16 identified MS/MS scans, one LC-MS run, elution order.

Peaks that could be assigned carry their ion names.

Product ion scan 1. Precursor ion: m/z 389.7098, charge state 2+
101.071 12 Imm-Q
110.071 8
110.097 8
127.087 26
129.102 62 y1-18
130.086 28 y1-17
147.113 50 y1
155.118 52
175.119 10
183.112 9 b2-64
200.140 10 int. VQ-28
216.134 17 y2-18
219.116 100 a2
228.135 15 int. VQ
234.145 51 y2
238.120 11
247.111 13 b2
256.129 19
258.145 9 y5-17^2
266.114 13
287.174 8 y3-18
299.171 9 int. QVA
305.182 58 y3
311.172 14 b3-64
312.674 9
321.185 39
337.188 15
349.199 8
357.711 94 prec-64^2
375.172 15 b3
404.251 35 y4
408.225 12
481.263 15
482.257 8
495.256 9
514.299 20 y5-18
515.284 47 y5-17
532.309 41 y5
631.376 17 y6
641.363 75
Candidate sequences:
  M[Oxidation]VQVASK	99%
Elemental formula: C32H59N9O11S
Residues whose order the peaks leave open: none

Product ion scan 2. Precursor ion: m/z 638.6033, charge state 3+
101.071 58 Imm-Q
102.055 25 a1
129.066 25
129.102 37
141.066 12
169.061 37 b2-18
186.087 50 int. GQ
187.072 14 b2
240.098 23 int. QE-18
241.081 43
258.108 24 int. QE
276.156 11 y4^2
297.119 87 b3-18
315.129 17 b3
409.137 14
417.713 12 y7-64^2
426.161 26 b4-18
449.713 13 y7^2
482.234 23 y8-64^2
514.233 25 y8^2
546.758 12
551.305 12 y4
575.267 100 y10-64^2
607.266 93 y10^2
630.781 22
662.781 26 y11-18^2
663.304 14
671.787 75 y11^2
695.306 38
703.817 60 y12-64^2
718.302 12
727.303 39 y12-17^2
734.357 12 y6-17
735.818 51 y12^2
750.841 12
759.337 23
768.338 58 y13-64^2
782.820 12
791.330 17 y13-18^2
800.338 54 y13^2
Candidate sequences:
  EGQEQEGEEM[Oxidation]AEYRGR	99%
Elemental formula: C75H116N24O33S
Residues whose order the peaks leave open: E1-G2, G7-E8, M10-E12, Y13-R16

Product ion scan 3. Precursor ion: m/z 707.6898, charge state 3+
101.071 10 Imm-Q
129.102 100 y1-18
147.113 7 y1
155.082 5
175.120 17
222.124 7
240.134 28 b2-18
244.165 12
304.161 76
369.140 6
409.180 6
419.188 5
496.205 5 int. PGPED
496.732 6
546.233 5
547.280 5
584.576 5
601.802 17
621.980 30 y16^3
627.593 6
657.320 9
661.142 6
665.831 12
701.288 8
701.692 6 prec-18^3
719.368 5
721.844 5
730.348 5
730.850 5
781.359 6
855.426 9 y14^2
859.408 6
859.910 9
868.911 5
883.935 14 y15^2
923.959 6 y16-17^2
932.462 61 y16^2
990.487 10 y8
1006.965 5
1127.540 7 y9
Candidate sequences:
  EKPGPEDKLHGQC[Carbamidomethyl]SPWKK	90%
Elemental formula: C93H145N27O28S
Residues whose order the peaks leave open: E1-K2, P5-L9, G11-K17

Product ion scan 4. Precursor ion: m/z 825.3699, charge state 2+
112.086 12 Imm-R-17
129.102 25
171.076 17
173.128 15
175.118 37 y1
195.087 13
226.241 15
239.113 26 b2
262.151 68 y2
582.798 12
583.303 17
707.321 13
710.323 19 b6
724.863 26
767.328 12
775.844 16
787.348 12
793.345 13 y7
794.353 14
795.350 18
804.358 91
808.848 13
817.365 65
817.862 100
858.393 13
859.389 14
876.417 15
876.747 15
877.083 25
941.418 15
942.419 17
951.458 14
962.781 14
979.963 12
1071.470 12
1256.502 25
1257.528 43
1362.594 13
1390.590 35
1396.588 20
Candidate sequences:
  THRGEEFPSMSESR	90%
Elemental formula: C67H104N22O25S
Residues whose order the peaks leave open: T1-H2, R3-E6, P8-E12

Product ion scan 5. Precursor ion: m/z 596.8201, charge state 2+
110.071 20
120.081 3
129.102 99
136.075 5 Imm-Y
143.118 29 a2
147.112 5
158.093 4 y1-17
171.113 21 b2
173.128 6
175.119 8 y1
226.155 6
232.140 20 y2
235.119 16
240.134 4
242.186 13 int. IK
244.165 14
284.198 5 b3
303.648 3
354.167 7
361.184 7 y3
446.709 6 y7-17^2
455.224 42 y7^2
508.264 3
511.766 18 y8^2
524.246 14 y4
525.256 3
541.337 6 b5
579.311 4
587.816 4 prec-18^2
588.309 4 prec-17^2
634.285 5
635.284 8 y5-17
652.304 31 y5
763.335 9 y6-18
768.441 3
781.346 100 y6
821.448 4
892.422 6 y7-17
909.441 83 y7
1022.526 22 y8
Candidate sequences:
  GLIKEQYEGR	99%
Elemental formula: C52H85N15O17
Residues whose order the peaks leave open: G1-L2

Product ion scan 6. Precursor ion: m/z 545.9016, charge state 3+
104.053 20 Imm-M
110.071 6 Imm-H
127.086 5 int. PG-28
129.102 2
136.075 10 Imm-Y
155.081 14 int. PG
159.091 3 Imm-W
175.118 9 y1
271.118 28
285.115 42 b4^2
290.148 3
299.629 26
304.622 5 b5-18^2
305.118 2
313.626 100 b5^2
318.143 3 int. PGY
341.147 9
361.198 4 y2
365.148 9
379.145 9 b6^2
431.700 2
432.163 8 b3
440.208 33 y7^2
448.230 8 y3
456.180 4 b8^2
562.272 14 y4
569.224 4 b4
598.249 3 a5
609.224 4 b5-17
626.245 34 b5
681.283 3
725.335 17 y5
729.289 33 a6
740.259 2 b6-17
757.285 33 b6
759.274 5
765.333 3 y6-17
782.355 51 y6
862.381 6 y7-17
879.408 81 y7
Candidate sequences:
  C[Carbamidomethyl]RDHGMPGYNSWR	99%
Elemental formula: C68H98N24O20S2
Residues whose order the peaks leave open: C1-D3

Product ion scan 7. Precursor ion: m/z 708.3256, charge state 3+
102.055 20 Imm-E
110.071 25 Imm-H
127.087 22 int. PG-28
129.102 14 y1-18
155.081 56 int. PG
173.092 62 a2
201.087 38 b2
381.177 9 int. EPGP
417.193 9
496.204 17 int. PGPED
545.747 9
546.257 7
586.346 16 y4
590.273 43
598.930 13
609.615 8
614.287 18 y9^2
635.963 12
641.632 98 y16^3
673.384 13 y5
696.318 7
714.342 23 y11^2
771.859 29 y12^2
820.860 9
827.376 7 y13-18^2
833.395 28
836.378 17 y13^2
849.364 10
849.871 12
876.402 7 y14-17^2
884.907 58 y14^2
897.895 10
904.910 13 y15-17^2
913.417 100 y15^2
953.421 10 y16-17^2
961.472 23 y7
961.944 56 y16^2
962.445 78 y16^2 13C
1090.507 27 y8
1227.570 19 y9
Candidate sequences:
  AEPGPEDSLHEQC[Carbamidomethyl]SPWRK	99%
Elemental formula: C90H135N27O31S
Residues whose order the peaks leave open: A1-E2, S8-L9, Q12-C13, P15-K18

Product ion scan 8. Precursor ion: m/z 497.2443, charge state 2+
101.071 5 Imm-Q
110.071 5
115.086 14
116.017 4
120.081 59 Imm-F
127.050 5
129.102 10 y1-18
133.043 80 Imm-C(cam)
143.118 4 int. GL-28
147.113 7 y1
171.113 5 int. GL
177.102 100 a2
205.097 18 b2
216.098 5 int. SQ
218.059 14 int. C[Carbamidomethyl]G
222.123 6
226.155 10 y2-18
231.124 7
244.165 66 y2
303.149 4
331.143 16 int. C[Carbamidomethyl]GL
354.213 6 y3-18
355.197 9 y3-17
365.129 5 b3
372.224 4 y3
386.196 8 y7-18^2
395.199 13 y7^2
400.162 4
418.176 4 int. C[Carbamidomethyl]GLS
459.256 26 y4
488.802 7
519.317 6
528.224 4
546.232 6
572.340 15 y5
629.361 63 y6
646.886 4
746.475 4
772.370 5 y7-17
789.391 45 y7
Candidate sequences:
  GFC[Carbamidomethyl]GLSQPK	99%
Elemental formula: C43H68N12O13S
Residues whose order the peaks leave open: G1-F2

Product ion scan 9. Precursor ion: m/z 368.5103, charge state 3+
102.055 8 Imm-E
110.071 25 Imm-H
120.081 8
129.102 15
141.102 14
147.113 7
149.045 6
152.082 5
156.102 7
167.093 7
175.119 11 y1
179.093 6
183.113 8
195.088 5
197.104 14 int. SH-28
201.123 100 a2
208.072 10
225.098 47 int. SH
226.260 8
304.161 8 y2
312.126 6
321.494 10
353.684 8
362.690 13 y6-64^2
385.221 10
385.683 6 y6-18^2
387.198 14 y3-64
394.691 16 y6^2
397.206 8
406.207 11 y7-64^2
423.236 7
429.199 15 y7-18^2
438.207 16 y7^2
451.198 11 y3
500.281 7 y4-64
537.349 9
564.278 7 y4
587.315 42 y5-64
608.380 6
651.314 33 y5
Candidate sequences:
  DLSHSIM[Oxidation]ER	99%
Elemental formula: C44H74N14O17S
Residues whose order the peaks leave open: D1-L2

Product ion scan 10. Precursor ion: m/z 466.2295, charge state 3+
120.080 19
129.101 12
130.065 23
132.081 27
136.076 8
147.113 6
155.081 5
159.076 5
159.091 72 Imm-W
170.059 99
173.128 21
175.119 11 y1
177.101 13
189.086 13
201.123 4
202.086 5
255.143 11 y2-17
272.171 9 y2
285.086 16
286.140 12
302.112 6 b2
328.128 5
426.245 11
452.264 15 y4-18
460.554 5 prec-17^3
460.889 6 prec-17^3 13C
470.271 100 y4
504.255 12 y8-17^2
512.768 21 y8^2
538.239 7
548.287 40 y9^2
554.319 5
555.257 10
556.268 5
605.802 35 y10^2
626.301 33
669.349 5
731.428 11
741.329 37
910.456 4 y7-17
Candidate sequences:
  WDAPWRDPTPR	99%
Elemental formula: C64H89N19O17
Residues whose order the peaks leave open: P4-D7, P8-T9

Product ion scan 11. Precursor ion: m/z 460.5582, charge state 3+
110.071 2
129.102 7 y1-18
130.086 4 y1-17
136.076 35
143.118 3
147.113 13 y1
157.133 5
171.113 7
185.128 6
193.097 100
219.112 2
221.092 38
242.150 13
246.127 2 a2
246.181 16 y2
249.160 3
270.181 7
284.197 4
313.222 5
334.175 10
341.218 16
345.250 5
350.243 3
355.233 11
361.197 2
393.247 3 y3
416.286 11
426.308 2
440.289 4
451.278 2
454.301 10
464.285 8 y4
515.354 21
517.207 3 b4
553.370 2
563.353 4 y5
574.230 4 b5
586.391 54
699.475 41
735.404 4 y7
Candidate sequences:
  C[Carbamidomethyl]LQDGAGDVAFVK	90%
Elemental formula: C59H94N16O20S
Residues whose order the peaks leave open: C1-D4, G7-D8
Further peaks fit a co-eluting peptide: GYLAVAVVK (2+), giving b2 221.092, b3 334.175, y3 345.250, y4 416.286, y5 515.354, y6 586.391, y7 699.475

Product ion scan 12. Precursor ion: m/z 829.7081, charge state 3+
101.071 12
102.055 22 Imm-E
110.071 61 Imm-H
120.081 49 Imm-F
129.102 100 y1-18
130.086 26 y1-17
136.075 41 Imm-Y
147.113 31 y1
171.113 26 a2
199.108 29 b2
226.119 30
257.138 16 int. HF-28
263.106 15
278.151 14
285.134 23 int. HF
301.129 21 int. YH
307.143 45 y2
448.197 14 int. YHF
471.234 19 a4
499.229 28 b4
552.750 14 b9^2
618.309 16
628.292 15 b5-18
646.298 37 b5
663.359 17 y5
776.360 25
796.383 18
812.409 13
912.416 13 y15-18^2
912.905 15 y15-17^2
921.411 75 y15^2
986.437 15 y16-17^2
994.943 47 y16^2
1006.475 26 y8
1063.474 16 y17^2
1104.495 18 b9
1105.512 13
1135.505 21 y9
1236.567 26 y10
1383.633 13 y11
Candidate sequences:
  TPYHFPTMEFTENNDRTVC[Carbamidomethyl]K	99%
Elemental formula: C108H159N29O35S2
Residues whose order the peaks leave open: T1-P2, P6-E9, N13-D15, R16-V18

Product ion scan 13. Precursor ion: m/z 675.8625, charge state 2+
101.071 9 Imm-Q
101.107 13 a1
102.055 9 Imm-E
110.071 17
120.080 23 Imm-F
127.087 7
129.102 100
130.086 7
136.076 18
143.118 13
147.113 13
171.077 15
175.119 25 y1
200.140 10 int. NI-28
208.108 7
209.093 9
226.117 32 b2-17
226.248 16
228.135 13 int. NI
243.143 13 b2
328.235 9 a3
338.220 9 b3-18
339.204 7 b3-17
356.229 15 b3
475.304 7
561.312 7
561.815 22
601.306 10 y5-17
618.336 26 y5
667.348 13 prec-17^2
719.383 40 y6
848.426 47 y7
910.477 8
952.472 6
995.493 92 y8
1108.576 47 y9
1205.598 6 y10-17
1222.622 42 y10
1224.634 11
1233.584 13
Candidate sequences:
  KNIFETPFQAR	99%
Elemental formula: C62H95N17O17
Residues whose order the peaks leave open: P7-A10

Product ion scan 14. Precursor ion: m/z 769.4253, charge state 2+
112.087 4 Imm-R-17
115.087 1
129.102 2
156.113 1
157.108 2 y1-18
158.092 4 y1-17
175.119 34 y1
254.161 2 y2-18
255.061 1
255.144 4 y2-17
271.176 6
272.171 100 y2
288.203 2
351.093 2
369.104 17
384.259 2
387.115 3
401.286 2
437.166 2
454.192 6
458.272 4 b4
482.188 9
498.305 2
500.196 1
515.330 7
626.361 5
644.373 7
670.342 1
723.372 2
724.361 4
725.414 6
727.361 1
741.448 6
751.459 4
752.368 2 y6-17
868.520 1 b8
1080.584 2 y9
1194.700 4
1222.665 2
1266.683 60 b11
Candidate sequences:
  SLTRPLTVPWDPR	90%
Elemental formula: C70H112N20O19
Residues whose order the peaks leave open: S1-R4, P5-V8, P9-D11

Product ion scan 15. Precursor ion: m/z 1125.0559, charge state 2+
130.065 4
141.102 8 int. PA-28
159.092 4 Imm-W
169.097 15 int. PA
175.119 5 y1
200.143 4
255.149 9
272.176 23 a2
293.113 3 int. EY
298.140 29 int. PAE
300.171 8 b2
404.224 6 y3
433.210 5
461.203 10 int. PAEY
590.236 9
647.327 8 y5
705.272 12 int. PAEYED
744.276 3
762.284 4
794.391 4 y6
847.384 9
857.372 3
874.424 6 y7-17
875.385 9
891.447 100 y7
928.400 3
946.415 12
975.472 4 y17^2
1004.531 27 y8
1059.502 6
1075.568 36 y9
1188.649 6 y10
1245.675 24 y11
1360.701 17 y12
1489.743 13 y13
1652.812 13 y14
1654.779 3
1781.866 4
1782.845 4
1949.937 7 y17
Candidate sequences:
  WLPAEYEDGLALPFGWTQR	99%
Elemental formula: C107H149N25O29
Residues whose order the peaks leave open: W1-L2, P3-E5, G15-W16, T17-Q18

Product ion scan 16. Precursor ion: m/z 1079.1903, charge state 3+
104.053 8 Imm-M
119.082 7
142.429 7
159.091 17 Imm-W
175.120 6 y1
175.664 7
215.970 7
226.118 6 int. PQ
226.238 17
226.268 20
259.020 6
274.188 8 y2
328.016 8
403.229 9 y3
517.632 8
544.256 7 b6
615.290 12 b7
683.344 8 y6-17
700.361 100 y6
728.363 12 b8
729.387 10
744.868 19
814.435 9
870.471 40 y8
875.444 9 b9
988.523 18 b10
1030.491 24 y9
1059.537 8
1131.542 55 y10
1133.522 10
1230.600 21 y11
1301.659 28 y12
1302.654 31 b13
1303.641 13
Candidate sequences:
  GFGGPQALFIAENWMSEVAVTC[Carbamidomethyl]GLPAEEVR	99%
Elemental formula: C144H219N37O44S2
Residues whose order the peaks leave open: G1-Q6, A11-N13, W14-V18, G23-L24, P25-E27

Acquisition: Protein cleavage by trypsin. These spectra were measured on Orbitrap Exploris 480.